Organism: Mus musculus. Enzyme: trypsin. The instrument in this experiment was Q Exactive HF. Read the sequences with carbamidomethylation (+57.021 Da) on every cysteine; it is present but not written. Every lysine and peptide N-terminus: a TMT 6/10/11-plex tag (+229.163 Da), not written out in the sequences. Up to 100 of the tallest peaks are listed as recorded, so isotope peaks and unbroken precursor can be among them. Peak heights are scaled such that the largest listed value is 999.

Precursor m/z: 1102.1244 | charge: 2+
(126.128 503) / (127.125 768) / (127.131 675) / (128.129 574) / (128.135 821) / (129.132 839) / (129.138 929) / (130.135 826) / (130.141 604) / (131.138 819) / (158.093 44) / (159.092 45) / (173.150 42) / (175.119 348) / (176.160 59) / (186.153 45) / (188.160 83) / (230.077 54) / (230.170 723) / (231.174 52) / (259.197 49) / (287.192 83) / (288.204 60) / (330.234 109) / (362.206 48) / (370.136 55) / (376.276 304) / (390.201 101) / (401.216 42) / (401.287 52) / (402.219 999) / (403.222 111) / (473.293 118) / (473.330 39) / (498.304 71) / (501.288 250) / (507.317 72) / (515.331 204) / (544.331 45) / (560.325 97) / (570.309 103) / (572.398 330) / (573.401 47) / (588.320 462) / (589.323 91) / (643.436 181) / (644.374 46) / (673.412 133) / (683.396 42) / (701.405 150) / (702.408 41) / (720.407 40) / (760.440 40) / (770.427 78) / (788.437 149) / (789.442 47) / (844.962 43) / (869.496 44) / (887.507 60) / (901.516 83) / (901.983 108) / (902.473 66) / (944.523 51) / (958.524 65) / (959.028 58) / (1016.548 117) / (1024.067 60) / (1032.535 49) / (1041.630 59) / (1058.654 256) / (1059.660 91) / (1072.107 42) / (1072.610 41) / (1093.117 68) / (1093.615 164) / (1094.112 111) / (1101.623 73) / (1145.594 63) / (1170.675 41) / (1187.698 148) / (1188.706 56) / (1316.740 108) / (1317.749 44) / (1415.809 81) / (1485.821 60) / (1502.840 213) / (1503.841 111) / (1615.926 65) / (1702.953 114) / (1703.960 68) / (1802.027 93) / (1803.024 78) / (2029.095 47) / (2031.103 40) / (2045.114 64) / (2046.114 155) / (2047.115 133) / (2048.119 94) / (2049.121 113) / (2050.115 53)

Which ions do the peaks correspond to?
175.119 y1 +R, 288.204 y2 +L, 401.287 y3 +L, 515.331 y4 +N, 644.374 y5 +E, 1058.654 y7 +GK, 1187.698 y8 +E, 1316.740 y9 +E, 1415.809 y10 +V, 1502.840 y11 +S, 1615.926 y12 +I, 1702.953 y13 +S, 1802.027 y14 +V, 901.516 y14²⁺, 287.192 b1 +G, 402.219 b2 +D, 501.288 b3 +V, 588.320 b4 +S, 701.405 b5 +I, 788.437 b6 +S, 887.507 b7 +V, 1016.548 b8 +E, 1145.594 b9 +E, 844.962 b12²⁺ +GKE, 901.983 b13²⁺ +N, 958.524 b14²⁺ +L, 158.093 y1-NH3, 498.304 y4-NH3, 1041.630 y7-NH3, 1170.675 y8-NH3, 1485.821 y11-NH3, 570.309 b4-H2O, 683.396 b5-H2O, 770.427 b6-H2O, 869.496 b7-H2O, 259.197 a1, 473.293 a3, 560.325 a4, 673.412 a5, 760.440 a6, 1093.117 parent-H2O²⁺, 1093.615 parent-NH3²⁺, 544.331 internal EGK, 230.170 tag ion, 126.128 tag reporter, 127.125 tag reporter, 127.131 tag reporter, 128.129 tag reporter, 128.135 tag reporter, 129.132 tag reporter, 129.138 tag reporter, 130.135 tag reporter, 130.141 tag reporter, 131.138 tag reporter, 231.174 tag ion+i, 403.222 b2+i, 589.323 b4+i, 702.408 b5+i, 789.442 b6+i, 959.028 b14²⁺+i, 1059.660 y7+i, 1094.112 parent-NH3²⁺+i, 1188.706 y8+i, 1317.749 y9+i, 1503.841 y11+i, 1703.960 y13+i, 1803.024 y14+i

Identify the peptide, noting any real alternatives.
GDVSISVEEGKENLLR
Posterior probability: 0.99

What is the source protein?
Bifunctional glutamate/proline--tRNA ligase (Eprs1, Q8CGC7), residues 26 to 41.

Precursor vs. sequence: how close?
Theory gives m/z 1102.1204; the error is then +3.7 ppm.